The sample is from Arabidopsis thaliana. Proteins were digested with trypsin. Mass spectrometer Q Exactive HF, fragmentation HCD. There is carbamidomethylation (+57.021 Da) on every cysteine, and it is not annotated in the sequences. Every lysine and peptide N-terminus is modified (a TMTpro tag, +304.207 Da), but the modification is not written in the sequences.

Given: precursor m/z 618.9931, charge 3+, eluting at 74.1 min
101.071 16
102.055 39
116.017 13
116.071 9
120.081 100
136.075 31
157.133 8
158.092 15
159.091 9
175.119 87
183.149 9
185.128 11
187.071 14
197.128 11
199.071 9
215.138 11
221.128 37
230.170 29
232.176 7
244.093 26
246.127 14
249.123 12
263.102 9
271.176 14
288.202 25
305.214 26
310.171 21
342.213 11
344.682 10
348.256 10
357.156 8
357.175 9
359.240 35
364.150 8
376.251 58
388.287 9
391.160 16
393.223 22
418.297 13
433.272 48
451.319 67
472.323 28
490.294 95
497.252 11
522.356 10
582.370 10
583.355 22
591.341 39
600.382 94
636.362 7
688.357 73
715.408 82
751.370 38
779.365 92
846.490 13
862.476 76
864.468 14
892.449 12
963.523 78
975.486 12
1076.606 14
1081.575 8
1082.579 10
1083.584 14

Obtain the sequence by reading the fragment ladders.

Neutral mass 1853.957 Da (precursor m/z 618.9931, 3+).

The y-ion series, read from the C-terminus, with a start of 19.018 (water plus a proton):
y1 175.119: +156.101 = R
y2 288.202: +113.083 = L/I
y3 359.240: +71.038 = A
y4 472.323: +113.083 = L/I
y5 600.382: +128.059 = Q
y6 715.408: +115.026 = D
y7 862.476: +147.068 = F
y8 963.523: +101.047 = T
y9 1076.606: +113.083 = L/I
Whole peptide (MH+) minus the last y ion: 778.36 = an unassigned stretch

b ladder, starting at 1.007 for a proton, read from the N-terminus:
b1 376.251: +375.244 = A with the terminal +304.21
b2 433.272: +57.021 = G
b3 490.294: +57.022 = G
b5 779.365: +289.071 = tentatively C(+57.02) + E, order unknown
b6 892.449: +113.084 = L/I

So far the sequence reads AGG[289.071]LTFDQLALR, with masses in place of the unread parts. Leu and Ile weigh the same, so both are written L.

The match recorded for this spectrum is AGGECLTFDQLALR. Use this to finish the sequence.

- EC[+57.0215]: calculated 289.073, observed 289.071
Whole peptide: calculated 1853.963 Da, measured 1853.957.

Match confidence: 99%
Ion assignments:
101.071  Imm-Q
102.055  Imm-E
120.081  Imm-F
157.133  int. LA-CO
158.092  y1-NH3
175.119  y1
185.128  int. LA
187.071  int. GE
197.128  int. LT-H2O
215.138  int. LT
221.128  int. TF-CO
244.093  int. DQ
249.123  int. TF
263.102  int. FD
271.176  y2-NH3
288.202  y2
305.214  intact tag
342.213  y3-NH3
348.256  a1
357.175  int. DQL
359.240  y3
364.150  int. TFD
376.251  b1
391.160  int. FDQ
433.272  b2
472.323  y4
490.294  b3
583.355  y5-NH3
600.382  y5
715.408  y6
751.370  a5
779.365  b5
862.476  y7
892.449  b6
963.523  y8
975.486  b7-H2O
1076.606  y9